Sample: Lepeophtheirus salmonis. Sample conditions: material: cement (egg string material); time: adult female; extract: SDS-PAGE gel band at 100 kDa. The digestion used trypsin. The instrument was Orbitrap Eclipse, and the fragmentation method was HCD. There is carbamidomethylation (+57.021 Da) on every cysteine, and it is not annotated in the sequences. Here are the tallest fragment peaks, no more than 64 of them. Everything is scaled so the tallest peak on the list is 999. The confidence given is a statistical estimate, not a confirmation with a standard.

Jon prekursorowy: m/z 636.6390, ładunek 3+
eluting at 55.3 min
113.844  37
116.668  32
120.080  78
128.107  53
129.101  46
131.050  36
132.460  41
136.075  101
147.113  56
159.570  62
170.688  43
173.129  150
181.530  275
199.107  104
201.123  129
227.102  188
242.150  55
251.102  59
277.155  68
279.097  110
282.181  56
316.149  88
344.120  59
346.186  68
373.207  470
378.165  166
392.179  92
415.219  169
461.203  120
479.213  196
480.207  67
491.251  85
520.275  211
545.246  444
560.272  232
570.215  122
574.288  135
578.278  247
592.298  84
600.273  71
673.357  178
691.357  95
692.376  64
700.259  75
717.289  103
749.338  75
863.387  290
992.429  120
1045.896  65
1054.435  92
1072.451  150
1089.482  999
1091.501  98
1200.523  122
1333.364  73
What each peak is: F immonium (120.080), y1-H2O (129.101), Y immonium (136.075), y1 (147.113), a2 (173.129), internal PE-CO (199.107), b2 (201.123), internal PE (227.102), internal IQ (242.150), internal DY-CO (251.102), internal YI (277.155), internal DY (279.097), b3-H2O (282.181), internal TVD (316.149), internal NND (344.120), y3 (373.207), internal VDY (378.165), internal DYI (392.179), b4 (415.219), internal TVDY (479.213), internal VDYI (491.251), y4 (520.275), y9²⁺ (545.246), b5-H2O (560.272), internal PENND (570.215), b5 (578.278), y10-H2O²⁺ (600.273), b6-H2O (673.357), b6 (691.357), y6 (749.338), y7 (863.387), y8 (992.429), y9-NH3 (1072.451), y9 (1089.482), y10-NH3 (1200.523)
Candidates, best first:
- VTVDYIQPENNDFPEK (99%)
Molecular formula: C85H126N20O30 | Monoisotopic mass: 1906.8949 Da | Matched intensity: 78% | Bond coverage: 11 of 15 | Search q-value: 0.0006 | Precursor neutral mass: 1906.895 Da